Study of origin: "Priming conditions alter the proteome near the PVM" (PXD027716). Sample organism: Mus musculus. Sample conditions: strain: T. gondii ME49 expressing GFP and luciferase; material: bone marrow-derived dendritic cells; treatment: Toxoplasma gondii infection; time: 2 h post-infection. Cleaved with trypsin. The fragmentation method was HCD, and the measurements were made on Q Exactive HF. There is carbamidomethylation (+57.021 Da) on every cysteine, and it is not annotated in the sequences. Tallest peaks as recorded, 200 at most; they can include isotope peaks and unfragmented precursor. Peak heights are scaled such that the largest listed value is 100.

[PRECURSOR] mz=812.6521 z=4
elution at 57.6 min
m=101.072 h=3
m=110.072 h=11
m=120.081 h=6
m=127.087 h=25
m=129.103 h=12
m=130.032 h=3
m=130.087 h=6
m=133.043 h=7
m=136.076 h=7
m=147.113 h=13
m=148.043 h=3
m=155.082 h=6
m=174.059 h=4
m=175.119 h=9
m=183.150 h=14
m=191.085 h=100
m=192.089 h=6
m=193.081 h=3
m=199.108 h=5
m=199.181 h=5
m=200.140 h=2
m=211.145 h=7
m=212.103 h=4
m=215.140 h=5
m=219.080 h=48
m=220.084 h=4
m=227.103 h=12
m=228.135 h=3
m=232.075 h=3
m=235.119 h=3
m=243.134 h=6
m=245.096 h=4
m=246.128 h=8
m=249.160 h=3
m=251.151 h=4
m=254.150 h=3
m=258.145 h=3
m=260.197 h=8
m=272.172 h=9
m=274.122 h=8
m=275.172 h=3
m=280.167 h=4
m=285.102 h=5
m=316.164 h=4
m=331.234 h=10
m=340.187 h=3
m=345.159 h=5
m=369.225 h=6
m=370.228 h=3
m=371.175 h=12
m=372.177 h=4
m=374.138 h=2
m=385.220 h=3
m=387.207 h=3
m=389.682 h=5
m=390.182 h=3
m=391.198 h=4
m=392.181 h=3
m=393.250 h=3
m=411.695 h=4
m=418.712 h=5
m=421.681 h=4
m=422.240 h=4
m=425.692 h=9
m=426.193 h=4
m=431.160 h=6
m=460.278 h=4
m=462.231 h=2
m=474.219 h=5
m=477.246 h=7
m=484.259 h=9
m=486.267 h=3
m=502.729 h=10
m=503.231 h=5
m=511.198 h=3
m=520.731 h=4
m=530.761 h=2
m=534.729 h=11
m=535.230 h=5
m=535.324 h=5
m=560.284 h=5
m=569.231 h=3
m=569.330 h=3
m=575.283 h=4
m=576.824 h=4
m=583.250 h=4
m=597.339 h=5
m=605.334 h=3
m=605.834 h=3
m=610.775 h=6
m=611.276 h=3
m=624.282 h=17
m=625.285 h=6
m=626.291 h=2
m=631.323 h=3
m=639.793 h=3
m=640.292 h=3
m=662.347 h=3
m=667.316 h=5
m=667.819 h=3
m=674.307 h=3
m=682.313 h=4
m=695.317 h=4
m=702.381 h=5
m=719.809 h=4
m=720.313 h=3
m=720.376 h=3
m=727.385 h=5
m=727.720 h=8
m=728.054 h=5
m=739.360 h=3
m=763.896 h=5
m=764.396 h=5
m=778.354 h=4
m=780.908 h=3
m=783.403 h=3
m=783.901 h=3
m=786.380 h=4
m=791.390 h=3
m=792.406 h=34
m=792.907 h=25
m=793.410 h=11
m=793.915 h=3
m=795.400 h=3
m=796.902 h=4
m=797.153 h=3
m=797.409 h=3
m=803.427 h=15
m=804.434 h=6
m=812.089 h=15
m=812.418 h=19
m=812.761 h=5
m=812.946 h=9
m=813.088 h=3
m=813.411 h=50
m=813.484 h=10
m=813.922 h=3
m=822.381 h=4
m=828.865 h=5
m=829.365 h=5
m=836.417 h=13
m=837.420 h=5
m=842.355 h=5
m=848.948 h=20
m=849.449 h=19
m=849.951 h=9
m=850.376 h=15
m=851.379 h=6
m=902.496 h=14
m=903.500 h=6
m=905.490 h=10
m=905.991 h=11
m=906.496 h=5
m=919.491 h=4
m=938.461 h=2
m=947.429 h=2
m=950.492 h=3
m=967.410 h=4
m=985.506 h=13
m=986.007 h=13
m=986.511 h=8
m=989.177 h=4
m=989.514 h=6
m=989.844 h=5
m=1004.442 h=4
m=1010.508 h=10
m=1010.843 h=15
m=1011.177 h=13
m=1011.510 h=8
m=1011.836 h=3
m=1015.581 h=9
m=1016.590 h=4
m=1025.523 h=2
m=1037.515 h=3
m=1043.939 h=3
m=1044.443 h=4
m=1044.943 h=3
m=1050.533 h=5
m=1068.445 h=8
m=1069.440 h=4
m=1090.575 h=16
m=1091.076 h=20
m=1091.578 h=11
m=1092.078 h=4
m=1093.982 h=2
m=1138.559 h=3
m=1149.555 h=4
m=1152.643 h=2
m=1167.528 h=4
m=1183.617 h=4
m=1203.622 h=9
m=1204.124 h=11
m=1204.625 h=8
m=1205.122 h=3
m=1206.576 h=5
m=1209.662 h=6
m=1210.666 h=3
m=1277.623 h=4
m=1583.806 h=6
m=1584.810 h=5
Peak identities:
  191.085 a2+
  219.080 b2+
  792.406 y15++
  792.907 y15++ 13C
  848.948 y16++
  1091.076 y20++ 13C
  849.449 y16++ 13C
  624.282 internal PEIHM[Oxidation]
  1090.575 y20++
  803.427 y7+
  1010.843 y27+++ 13C
  902.496 y8+
  183.150 internal PL-CO
  1011.177 y27+++ 13C2
  147.113 y1+
  986.007 y18++ 13C
  985.506 y18++
  227.103 internal PE
  129.103 y1-H2O+
  371.175 internal PLC
  1204.124 y22++ 13C
  793.410 y15++ 13C2
  905.991 y17++ 13C
  1091.578 y20++ 13C2
  110.072 imm. H
  534.729 b9++
  905.490 y17++
  1010.508 y27+++
  331.234 y3+
  484.259 internal PLCL
  849.951 y16++ 13C2
  1203.622 y22++
  1015.581 y9+
  260.197 y2+
  1011.510 y27+++ 13C3
  1204.625 y22++ 13C2
  274.122 internal LC
  727.720 y20+++ 13C
  1068.445 b9+
  986.511 y18++ 13C2
  246.128 internal LC-CO
  133.043 imm. C(cam)
  211.145 internal PL
  477.246 internal PEIH
  804.434 y7+ 13C
  192.089 a2+ 13C
  625.285 internal PEIHM[Oxidation] 13C
  155.082 b2-CH4SO+
  1583.806 y15+
  1209.662 y11+
  243.134 internal EI
  130.087 y1-NH3+
  903.500 y8+ 13C
  764.396 y14++ 13C
  763.896 y14++
  906.496 y17++ 13C2
  535.230 b9++ 13C
  727.385 y20+++
  842.355 b7+
  728.054 y20+++ 13C2
  702.381 y6+
  215.140 internal EI-CO
  285.102 internal HM[Oxidation]
  597.339 internal PLCLI
  199.108 internal PE-CO
  1584.810 y15+ 13C
  421.681 b7++
  576.824 y10++
  1069.440 b9+ 13C
  1092.078 y20++ 13C3
  251.151 internal IH
  1016.590 y9+ 13C
  719.809 b12++
  372.177 internal PLC 13C
  695.317 b6+
  220.084 b2+ 13C
  583.250 b10++
  460.278 y4+
  778.354 b7-CH4SO+
  245.096 internal M[Oxidation]P
  387.207 internal LCL
  1205.122 y22++ 13C3
  340.187 internal PEI
  639.793 b11++
  720.313 b12++ 13C
  605.334 y11++
  258.145 internal IGS
  101.072 imm. Q
  511.198 internal HM[Oxidation]PE
  1210.666 y11+ 13C
  783.403 y15-H2O++
  783.901 y15-H2O++ 13C
  631.323 b6-CH4SO+
  640.292 b11++ 13C
  605.834 y11++ 13C
  793.915 y15++ 13C3
  720.376 y13++
  626.291 internal PEIHM[Oxidation] 13C2
  374.138 internal M[Oxidation]PE
  1152.643 y10+
Peptide candidates:
1) M[Oxidation]APEIHM[Oxidation]PEPLCLIGSTEGHLVTNQEALK: almost certain
Backbone bonds with an ion: 21 of 28 | Protein: Guanylate-binding protein 5 (Gbp5, Q8CFB4) | Protein positions: 1-29 | Order not fixed by the main ion series: M1-A2, P3-H6, P8-E9, T17-E18, N24-Q25